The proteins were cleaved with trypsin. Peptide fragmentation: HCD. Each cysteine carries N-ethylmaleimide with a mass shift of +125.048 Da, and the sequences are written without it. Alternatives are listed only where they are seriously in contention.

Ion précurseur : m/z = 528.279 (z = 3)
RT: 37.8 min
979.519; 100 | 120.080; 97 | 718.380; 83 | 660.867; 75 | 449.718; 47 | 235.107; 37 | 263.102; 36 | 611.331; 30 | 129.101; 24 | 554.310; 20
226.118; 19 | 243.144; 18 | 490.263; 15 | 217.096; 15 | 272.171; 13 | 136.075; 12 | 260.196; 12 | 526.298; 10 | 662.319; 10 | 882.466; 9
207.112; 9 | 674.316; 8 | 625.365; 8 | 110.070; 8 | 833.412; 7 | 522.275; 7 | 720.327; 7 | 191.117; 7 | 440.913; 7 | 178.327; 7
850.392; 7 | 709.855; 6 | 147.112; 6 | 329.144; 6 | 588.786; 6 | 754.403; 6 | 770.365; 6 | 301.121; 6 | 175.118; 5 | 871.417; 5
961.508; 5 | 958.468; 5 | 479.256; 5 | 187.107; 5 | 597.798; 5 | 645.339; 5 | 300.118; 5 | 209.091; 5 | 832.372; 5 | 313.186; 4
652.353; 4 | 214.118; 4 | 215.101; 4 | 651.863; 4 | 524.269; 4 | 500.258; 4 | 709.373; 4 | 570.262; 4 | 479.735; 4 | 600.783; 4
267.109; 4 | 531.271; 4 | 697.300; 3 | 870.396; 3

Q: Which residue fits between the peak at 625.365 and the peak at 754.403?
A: For a gap of 129.038, the match is glutamate (E), with residue mass 129.043.

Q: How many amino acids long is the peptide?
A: The peptide has 14 residues.

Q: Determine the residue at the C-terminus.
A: Residue: lysine (K).

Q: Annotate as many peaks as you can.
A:
- 110.07: H immonium
- 120.08: F immonium
- 129.10: y1-H2O+
- 147.11: y1+
- 187.11: int. DV-CO
- 214.12: int. VN
- 215.10: int. DV
- 226.12: int. PGA
- 235.11: a2+
- 243.14: int. NK
- 260.20: y2+
- 263.10: b2+
- 267.11: int. HE
- 313.19: y5++
- 329.14: int. DVN
- 440.91: y12+++
- 479.26: y13+++
- 479.74: b9++
- 490.26: y9++
- 522.28: p-H2O+++
- 526.30: y4+
- 554.31: y10++
- 588.79: b11-H2O++
- 597.80: b11++
- 611.33: y11++
- 625.37: y5+
- 651.86: y12-H2O++
- 652.35: y12-NH3++
- 660.87: y12++
- 662.32: b12++
- 709.37: y13-H2O++
- 709.86: b13-H2O++
- 718.38: y13++
- 754.40: y6+
- 882.47: y8+
- 958.47: b9+
- 961.51: y9-H2O+
- 979.52: y9+

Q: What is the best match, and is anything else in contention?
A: FDVNKPGAEVHELK
Probability: 99%